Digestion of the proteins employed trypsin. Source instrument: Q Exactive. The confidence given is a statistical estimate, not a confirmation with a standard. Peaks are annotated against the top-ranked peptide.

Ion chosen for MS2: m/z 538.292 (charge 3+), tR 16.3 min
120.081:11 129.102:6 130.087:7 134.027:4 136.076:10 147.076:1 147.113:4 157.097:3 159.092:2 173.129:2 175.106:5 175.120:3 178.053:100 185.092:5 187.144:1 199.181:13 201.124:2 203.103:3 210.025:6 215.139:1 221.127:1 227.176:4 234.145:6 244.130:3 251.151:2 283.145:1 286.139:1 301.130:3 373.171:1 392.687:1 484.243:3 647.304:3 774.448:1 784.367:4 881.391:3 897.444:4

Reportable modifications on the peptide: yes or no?
No, nothing to report.

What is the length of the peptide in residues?
Peptide length = 14 residues.

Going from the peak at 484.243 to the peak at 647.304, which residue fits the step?
It works out to 163.061, which fits tyrosine (Y) (residue mass 163.063).

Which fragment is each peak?
y1+ +K 147.113; y2+ +S 234.145; y4+ +SY 484.243; y5+ +Y 647.304; y6+ +H 784.367; y6++ 392.687; y7+ +L 897.444; b2+ +IL 227.176; y1-H2O+ 129.102; y1-NH3+ 130.087; a2+ 199.181; imm Y 136.076

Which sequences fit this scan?
* ILTTTSVLHYSYSK | firm

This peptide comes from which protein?
L-ascorbate oxidase (LOC100819758, I1MR46), residues 291 to 304 (not unique: other genes encoding it, 1).

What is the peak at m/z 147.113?
You are looking at y1+ at m/z 147.113, which corresponds to the last residue (K), charge 1+.

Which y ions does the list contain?
y1, y2, y4, y5, y6 and y7.

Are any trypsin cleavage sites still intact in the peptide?
Count: 0.